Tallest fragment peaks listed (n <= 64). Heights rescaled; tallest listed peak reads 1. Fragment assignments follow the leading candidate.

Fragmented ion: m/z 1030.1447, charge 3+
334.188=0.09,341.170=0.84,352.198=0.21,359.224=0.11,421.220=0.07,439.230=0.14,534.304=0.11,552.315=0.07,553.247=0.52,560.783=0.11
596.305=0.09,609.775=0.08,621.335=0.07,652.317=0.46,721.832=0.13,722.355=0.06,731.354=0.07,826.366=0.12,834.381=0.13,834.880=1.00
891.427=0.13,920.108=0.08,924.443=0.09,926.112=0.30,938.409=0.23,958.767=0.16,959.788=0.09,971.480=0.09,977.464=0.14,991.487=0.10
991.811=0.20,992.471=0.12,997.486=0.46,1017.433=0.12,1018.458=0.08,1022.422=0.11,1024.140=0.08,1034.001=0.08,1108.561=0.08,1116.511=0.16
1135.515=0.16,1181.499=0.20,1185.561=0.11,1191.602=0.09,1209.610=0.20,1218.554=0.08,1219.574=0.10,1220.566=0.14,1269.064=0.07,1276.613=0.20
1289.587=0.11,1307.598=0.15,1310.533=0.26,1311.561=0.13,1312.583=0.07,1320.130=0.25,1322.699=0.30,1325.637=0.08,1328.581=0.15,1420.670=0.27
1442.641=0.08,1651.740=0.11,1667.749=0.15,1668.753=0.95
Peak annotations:
341.170: y2 +C(+57.02)R(+6.02)
553.247: y4 +PD
652.317: y5 +V
938.409: y8 +GND
1181.499: y10 +NE
1310.533: y11 +E
1442.641: y12 +K(+4.03)
721.832: y12++
1668.753: y14 +PE
834.880: y14++
891.427: y15++ +I
977.464: y17++ +TA
1034.001: y18++ +I
1185.561: y21++ +TSD
1269.064: y22++ +S(+79.97)
958.767: y25+++ +HSL
352.198: b3 +LTH
439.230: b4 +S
552.315: b5 +L
1022.422: b9
1135.515: b10 +I
1307.598: b12 +TA
1420.670: b13 +I
1651.740: y14-NH3
826.366: y14-NH3++
1276.613: y23-H3PO4++
1320.130: y24-H3PO4++
334.188: b3-H2O
421.220: b4-H2O
534.304: b5-H2O
621.335: b6-H3PO4
924.443: b9-H3PO4
1218.554: b11-H2O
609.775: b11-H2O++
1209.610: b12-H3PO4
1289.587: b12-H2O
1322.699: b13-H3PO4
1325.637: b25-H3PO4++
997.486: precursor-H3PO4+++
1024.140: precursor-H2O+++
359.224: int(PEK(+4.03))
731.354: int(PEK(+4.03)ENE)
Best match: LTHSLS(+79.97)TSDITAIPEK(+4.03)ENEGNDVPDC(+57.02)R(+6.02) (0.75); alternatively LTHSLSTS(+79.97)DITAIPEK(+4.03)ENEGNDVPDC(+57.02)R(+6.02) (0.15); alternatively LTHSLST(+79.97)SDITAIPEK(+4.03)ENEGNDVPDC(+57.02)R(+6.02) (0.10)
These differ only in where the modification sits.
From protein: Protein Mdm4 (MDM4, O15151)
Position in protein: 337-363
Protein's organism: Homo sapiens
Precursor neutral mass: 3087.412 Da

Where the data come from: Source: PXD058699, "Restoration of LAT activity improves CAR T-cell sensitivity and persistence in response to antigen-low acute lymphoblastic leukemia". Species sampled: Homo sapiens. Recorded for this sample: strain: Jurkat (CD22BBz CAR clone) co-incubated with NALM6; material: cells; time: 15 min co-incubation; extract: phosphopeptides (TiO2 and Fe-NTA enrichment); fraction: high pH fraction 5. The digest was prepared with trypsin. Instrument = Q Exactive HF-X; fragmentation = HCD.